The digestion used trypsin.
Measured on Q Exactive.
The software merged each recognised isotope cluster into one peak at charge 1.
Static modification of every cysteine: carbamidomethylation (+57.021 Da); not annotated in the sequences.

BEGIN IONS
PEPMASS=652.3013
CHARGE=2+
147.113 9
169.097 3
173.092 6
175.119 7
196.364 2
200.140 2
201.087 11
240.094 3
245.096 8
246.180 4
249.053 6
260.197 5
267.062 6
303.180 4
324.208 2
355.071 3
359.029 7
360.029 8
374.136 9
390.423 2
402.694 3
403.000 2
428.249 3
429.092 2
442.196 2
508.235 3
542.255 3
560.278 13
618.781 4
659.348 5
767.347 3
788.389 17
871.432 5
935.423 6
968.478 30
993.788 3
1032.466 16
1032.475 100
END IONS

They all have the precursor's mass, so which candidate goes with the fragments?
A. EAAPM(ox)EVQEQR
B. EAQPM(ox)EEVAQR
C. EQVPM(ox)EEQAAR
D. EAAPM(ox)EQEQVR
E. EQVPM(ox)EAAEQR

Final answer: A, EAAPM(ox)EVQEQR.

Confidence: almost certain
Peak assignments:
ion	m/z
y1	175.119
y2	303.180
y4	560.278
y5	659.348
y6	788.389
y7	935.423
y8	1032.475
b2	201.087
y7-CH4SO	871.432
y8-CH4SO	968.478
a2	173.092
int AP	169.097
int PM(ox)	245.096
int PM(ox)E	374.136